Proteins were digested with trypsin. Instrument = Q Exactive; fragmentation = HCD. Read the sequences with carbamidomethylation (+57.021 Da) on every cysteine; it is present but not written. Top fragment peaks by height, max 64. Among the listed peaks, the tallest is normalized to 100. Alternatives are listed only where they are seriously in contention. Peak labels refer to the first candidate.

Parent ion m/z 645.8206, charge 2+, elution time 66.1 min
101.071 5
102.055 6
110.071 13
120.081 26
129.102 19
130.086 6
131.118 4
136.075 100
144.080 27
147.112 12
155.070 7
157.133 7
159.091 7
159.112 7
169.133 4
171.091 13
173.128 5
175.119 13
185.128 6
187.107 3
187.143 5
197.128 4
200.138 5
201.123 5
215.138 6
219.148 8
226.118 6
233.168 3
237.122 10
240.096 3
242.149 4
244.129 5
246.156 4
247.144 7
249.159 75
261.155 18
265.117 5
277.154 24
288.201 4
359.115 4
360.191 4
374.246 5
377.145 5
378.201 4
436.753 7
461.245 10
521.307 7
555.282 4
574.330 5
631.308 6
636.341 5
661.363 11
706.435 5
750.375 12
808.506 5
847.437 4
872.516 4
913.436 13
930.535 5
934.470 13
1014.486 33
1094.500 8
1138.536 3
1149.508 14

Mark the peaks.
147.112 -> y1 +K, 261.155 -> y2 +N, 521.307 -> y4 +FI, 750.375 -> y6 +ND, 913.436 -> y7 +Y, 1014.486 -> y8 +T, 277.154 -> b2 +YL, 378.201 -> b3 +T, 129.102 -> y1-H2O, 130.086 -> y1-NH3, 244.129 -> y2-NH3, 555.282 -> y9-H2O++, 360.191 -> b3-H2O, 249.159 -> a2, 187.143 -> int LT-CO, 197.128 -> int LT-H2O, 215.138 -> int LT, 237.122 -> int TY-CO, 265.117 -> int TY, 377.145 -> int NDF, 120.081 -> imm. F, 136.075 -> imm. Y

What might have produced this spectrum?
{"YLTYNDFINK": "99%"}

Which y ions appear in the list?
y1, y2, y4, y6, y7 and y8.

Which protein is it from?
DNA topoisomerase 2-alpha (TOP2A, P11388), residues 692 to 701.

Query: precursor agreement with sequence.
Calculated m/z: 645.8219; error: -2.0 ppm.

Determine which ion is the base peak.
For m/z 136.075, the assignment is imm. Y: the immonium ion of tyrosine.